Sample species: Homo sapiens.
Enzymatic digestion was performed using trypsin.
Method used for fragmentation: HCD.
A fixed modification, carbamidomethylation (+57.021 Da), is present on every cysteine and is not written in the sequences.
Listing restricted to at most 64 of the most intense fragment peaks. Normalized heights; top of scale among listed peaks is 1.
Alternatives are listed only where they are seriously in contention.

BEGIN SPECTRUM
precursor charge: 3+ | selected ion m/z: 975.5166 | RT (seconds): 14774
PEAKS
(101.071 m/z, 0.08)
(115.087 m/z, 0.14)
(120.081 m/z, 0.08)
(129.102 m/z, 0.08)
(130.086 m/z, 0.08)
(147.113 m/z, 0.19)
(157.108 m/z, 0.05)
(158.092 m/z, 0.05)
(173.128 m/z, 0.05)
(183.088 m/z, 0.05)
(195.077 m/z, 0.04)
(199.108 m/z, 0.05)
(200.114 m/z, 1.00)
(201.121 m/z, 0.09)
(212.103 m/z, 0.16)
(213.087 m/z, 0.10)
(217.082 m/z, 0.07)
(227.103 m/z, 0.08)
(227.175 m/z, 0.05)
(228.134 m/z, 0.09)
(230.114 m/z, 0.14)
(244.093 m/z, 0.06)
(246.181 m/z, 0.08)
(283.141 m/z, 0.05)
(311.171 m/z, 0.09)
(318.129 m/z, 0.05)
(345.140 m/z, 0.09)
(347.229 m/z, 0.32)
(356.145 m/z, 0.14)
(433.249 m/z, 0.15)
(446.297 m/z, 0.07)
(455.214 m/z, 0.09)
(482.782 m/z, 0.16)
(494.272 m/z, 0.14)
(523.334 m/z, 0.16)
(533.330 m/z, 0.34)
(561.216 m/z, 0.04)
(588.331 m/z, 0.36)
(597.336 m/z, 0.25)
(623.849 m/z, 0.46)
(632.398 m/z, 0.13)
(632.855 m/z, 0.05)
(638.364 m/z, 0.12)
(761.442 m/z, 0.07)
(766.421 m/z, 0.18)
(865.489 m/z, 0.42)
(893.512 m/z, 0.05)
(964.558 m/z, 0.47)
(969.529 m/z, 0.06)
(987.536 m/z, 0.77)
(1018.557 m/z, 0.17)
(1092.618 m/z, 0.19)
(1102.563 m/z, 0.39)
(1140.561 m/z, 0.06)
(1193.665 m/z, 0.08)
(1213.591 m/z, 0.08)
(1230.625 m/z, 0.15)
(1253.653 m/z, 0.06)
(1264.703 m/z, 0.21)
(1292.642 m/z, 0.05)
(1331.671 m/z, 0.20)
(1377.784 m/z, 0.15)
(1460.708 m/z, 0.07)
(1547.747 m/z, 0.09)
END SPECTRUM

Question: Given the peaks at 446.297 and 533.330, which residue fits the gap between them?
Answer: With a residue mass of 87.032, serine (S) matches the gap of 87.033.

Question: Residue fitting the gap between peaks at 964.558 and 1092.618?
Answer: The interval measures 128.060 and matches glutamine (Q), residue mass 128.059.

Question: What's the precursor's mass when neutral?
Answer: 2923.528 Da. Working: subtract the proton mass 1.00728 from the m/z, then multiply by 3.

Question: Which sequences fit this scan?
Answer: [+43.0058]-RPLIDQVVQTALSETQDPEEVSVTVK
Reliability: confident

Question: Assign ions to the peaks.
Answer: y1 = 147.11, y2 = 246.18, y3 = 347.23, y4 = 446.30, y5 = 533.33, y6 = 632.40, y7 = 761.44, y9 = 987.54, y9^2 = 494.27, y10 = 1102.56, y11 = 1230.63, y12 = 1331.67, y13 = 1460.71, y14 = 1547.75, b1 = 200.11, b4 = 523.33, b5 = 638.36, b6 = 766.42, b7 = 865.49, b7^2 = 433.25, b8 = 964.56, b8^2 = 482.78, b9 = 1092.62, b10 = 1193.67, b10^2 = 597.34, b11 = 1264.70, b11^2 = 632.86, b12 = 1377.78, y1-18 = 129.10, y1-17 = 130.09, y9-18 = 969.53, y11-17 = 1213.59, b5-17^2 = 311.17, b10-18^2 = 588.33, b11-18^2 = 623.85, PE-28 internal = 199.11, QT-18 internal = 212.10, DP internal = 213.09, SE internal = 217.08, PE internal = 227.10, LI internal = 227.18, QV internal = 228.13, QT internal = 230.11, DQ internal = 244.09, SET internal = 318.13, TQD internal = 345.14, PEE internal = 356.15, PEEV internal = 455.21, imm. Q = 101.07

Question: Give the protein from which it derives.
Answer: Clathrin heavy chain 1 (CLTC, Q00610), residues 968 to 993.

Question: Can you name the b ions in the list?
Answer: b1, b4, b5, b6, b7, b8, b9, b10, b11 and b12.

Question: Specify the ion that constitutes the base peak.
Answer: The ion b1 accounts for m/z 200.114: the first residue (R), charge 1+.

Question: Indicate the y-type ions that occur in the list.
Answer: y1, y2, y3, y4, y5, y6, y7, y9, y10, y11, y12, y13 and y14.